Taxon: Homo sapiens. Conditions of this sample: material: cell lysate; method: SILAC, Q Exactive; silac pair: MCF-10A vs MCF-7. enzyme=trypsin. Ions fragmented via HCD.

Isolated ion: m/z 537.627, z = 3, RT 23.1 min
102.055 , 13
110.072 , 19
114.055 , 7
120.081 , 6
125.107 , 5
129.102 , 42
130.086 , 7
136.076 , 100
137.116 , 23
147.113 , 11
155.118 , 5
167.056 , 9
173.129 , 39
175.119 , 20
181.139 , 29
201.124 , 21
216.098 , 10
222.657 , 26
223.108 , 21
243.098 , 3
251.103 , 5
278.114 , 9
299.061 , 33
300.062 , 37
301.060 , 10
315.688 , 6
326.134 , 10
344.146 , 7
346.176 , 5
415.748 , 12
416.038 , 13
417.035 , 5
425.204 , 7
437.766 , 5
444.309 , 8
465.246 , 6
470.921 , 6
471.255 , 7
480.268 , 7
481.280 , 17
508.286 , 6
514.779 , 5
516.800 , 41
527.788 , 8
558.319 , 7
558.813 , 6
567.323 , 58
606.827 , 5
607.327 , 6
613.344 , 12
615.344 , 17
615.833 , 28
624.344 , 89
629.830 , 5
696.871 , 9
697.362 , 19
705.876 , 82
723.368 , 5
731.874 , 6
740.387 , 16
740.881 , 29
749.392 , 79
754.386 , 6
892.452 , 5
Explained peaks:
175.119 → y1
437.766 → y7^2+
481.280 → y8^2+
516.800 → y9^2+
567.323 → y10^2+
624.344 → y11^2+
705.876 → y12^2+
470.921 → y12^3+
749.392 → y13^2+
201.124 → b2
508.286 → y9-NH3^2+
558.319 → y10-H2O^2+
558.813 → y10-NH3^2+
615.344 → y11-H2O^2+
615.833 → y11-NH3^2+
696.871 → y12-H2O^2+
697.362 → y12-NH3^2+
740.387 → y13-H2O^2+
740.881 → y13-NH3^2+
346.176 → b3-H2O
173.129 → a2
216.098 → int NT
223.108 → int SY-CO
251.103 → int SY
278.114 → int YN
136.076 → imm. Y
471.255 → y12^3+ iso1
Candidate: LSYNTASNKTRLSR (confidence 99%)
Monoisotopic mass: 1609.8536 Da
Bond coverage: 8 of 13
Source protein: Large ribosomal subunit protein eL34 (RPL34, P49207)
Neutral mass: 1609.859 Da
Order not fixed by the main ion series: N8-S13